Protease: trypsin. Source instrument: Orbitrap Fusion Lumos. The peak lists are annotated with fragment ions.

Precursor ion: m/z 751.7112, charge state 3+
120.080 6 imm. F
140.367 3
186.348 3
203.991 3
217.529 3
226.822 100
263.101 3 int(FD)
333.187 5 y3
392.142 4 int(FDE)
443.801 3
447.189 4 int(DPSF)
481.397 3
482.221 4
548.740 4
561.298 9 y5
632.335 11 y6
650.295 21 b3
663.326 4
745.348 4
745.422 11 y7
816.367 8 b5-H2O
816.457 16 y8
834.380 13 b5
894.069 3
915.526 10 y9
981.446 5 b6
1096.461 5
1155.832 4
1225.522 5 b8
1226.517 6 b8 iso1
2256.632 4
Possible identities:
- (tmtpro)-DDDPSFDELVALAVETGR | firm, 99%
Calculated monoisotopic mass: 2252.1133 Da
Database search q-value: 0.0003
Residues whose order the peaks leave open: D1-D3, P4-S5, D7-E8, V14-E15, T16-R18